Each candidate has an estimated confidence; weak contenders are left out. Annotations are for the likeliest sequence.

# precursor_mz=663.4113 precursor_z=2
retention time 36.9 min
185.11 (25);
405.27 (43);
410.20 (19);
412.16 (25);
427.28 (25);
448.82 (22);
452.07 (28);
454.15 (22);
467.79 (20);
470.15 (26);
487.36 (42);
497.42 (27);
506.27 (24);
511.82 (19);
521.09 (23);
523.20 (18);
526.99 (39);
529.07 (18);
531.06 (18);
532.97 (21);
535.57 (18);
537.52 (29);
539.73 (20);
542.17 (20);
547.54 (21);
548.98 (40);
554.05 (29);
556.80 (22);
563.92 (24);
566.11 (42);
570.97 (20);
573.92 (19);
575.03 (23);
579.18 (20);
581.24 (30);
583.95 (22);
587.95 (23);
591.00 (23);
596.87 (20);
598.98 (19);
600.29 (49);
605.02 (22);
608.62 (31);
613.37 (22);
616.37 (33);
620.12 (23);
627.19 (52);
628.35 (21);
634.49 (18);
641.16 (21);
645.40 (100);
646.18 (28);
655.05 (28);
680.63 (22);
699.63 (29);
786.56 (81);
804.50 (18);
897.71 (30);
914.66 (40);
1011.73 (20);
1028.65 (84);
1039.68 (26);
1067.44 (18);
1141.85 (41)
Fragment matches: {"487.36": "y4+", "600.29": "y5+ +I", "699.63": "y6+ +V", "786.56": "y7+ +S", "914.66": "y8+ +Q", "1028.65": "y9+ +N", "1141.85": "y10+ +I", "185.11": "b2+ +AL", "412.16": "b4+ +IN", "627.19": "b6+ +QS", "523.20": "b5-NH3+", "628.35": "b6+ isotope"}
Match: ALINQSVINIIK - 99%
Chemical formula: C60H108N16O17 | Precursor mass error: +0.2 ppm | Explained intensity: 27% | Bond coverage: 7 of 11 | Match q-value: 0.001 | Residues the ladder does not order: A1-L2, N9-K12

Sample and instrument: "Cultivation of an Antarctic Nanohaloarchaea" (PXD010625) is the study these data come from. Conditions of this sample: run type: fraction series; organism: Candidatus Nanohaloarchaeum antarcticus with Halorubrum lacusprofundi (enrichment co-culture); material: cells (whole cell protein extract); extract: SDS-PAGE gel slice, in-gel trypsin digest; fraction: gel slice 175-315 kDa. Enzyme used for proteolysis: trypsin. Data acquired on Orbitrap Fusion Lumos. Low-resolution MS/MS; allow 0.5 m/z on fragment masses.